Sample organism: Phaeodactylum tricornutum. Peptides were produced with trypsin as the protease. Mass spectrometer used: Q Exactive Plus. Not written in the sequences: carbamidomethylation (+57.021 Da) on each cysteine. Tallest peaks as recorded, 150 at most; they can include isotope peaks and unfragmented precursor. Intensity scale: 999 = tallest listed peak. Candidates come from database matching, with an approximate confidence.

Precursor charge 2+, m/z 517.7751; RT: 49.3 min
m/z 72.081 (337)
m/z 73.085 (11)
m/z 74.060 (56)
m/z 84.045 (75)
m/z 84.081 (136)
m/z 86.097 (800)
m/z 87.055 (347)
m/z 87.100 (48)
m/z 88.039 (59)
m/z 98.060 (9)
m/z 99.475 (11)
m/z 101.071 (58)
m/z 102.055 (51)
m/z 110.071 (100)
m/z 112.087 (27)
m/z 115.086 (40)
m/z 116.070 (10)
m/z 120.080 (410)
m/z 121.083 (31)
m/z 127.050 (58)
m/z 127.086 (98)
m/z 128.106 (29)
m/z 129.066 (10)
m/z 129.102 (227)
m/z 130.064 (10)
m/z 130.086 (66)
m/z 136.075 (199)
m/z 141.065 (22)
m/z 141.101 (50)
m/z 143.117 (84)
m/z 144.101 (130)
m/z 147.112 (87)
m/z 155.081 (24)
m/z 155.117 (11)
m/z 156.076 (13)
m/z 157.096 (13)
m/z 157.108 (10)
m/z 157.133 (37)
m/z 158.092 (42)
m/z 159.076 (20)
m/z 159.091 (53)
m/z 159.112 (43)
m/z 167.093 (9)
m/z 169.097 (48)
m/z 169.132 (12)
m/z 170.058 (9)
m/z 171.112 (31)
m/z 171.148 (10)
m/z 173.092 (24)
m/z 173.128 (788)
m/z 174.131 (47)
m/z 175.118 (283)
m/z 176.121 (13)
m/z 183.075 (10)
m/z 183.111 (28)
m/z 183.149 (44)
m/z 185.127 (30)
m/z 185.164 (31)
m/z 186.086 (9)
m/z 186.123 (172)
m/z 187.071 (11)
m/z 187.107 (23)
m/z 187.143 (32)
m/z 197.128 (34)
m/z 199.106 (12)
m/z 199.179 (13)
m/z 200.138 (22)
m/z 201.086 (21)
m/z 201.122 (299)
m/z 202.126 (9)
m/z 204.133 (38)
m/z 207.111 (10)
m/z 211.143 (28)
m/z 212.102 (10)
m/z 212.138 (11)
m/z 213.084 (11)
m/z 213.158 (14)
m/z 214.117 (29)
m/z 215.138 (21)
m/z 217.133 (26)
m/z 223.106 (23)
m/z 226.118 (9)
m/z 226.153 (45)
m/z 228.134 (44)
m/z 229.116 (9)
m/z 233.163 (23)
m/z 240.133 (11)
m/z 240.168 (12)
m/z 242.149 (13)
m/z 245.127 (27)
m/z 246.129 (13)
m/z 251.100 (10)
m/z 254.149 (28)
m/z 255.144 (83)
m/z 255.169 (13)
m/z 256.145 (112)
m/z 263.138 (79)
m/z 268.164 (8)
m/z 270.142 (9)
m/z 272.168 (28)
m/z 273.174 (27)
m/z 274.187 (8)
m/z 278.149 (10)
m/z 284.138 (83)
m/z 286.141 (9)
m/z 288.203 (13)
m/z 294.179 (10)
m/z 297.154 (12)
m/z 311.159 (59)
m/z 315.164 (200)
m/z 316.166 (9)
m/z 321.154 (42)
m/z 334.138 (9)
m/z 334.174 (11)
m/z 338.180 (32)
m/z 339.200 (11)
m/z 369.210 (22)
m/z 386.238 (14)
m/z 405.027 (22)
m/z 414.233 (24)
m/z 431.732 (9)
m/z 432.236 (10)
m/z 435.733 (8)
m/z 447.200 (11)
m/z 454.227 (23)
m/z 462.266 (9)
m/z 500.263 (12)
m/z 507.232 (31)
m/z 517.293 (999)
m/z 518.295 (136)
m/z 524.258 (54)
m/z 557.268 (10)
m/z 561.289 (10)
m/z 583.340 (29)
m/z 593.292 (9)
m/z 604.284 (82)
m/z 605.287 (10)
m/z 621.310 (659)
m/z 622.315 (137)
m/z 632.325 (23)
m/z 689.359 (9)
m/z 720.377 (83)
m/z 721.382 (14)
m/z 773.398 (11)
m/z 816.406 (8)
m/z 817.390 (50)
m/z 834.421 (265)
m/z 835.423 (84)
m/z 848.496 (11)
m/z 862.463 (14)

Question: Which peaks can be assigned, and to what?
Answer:
- 175.118: y1
- 338.180: y2
- 524.258: y3
- 621.310: y4
- 311.159: y4^2
- 720.377: y5
- 834.421: y6
- 201.122: b2
- 315.164: b3
- 414.233: b4
- 157.108: y1-H2O
- 158.092: y1-NH3
- 321.154: y2-NH3
- 507.232: y3-NH3
- 604.284: y4-NH3
- 817.390: y6-NH3
- 183.111: b2-H2O
- 297.154: b3-H2O
- 173.128: a2
- 386.238: a4
- 169.132: internal VP-CO
- 186.123: internal NV-CO
- 197.128: internal VP
- 200.138: internal LN-CO
- 214.117: internal NV
- 228.134: internal LN
- 256.145: internal PW-CO
- 284.138: internal PW
- 447.200: internal PWY
- 72.081: imm V
- 86.097: imm L/I
- 87.055: imm N
- 112.087: imm R-NH3
- 136.075: imm Y
- 159.091: imm W
- 73.085: imm V isotope
- 87.100: imm L/I isotope
- 174.131: a2 isotope
- 176.121: y1 isotope
- 202.126: b2 isotope
- 316.166: b3 isotope
- 605.287: y4-NH3 isotope
- 622.315: y4 isotope
- 721.382: y5 isotope
- 835.423: y6 isotope

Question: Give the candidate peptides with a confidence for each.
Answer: SLNVPWYR [0.99]

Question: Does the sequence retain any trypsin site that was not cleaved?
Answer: No, none.

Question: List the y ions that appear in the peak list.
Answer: y1, y2, y3, y4, y5 and y6.

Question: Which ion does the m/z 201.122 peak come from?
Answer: It is b2 at m/z 201.122: the first 2 residues (SL), charge 1+.

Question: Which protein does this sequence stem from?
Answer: ABC transporter (PHATRDRAFT_21548, B7G341), residues 786 to 793.